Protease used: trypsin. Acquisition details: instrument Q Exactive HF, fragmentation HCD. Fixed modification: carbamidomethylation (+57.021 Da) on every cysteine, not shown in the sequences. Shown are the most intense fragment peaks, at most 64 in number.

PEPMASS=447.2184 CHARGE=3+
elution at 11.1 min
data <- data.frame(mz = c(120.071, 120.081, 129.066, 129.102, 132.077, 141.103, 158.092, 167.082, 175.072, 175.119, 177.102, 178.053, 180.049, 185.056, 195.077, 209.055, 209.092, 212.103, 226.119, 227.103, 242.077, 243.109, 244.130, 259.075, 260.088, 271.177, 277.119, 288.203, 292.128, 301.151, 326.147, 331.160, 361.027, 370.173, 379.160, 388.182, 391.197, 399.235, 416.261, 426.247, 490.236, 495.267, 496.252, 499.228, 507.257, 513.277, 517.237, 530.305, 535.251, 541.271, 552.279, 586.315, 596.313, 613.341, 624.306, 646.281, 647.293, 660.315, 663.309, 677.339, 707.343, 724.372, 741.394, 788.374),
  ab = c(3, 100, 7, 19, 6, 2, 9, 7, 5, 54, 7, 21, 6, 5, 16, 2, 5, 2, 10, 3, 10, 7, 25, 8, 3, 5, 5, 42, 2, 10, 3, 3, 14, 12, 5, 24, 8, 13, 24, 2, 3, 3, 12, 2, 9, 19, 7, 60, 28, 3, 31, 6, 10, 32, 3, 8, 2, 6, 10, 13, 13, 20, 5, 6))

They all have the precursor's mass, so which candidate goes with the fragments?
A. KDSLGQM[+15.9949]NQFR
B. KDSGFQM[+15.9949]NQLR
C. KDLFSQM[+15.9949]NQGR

B, i.e. KDSGFQM[+15.9949]NQLR. Matching b and y ions: 3 for A, 10 for B and 2 for C.

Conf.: almost certain, 99%
Peak assignments: y1 +R = 175.119, y2 +L = 288.203, y3 +Q = 416.261, y4 +N = 530.305, y5 +M[+15.9949] = 677.339, b2 +KD = 244.130, b3 +S = 331.160, b4 +G = 388.182, b5 +F = 535.251, b6 +Q = 663.309, y1-NH3 = 158.092, y2-NH3 = 271.177, y3-NH3 = 399.235, y4-NH3 = 513.277, y5-CH4SO = 613.341, y5-NH3 = 660.315, y6-NH3 = 788.374, b2-H2O = 226.119, b2-NH3 = 227.103, b4-H2O = 370.173, b5-H2O = 517.237, b6-NH3 = 646.281, a5 = 507.257, int. DSG-H2O = 242.077, int. NQ = 243.109, int. DSG = 260.088, int. SGF = 292.128, imm. F = 120.081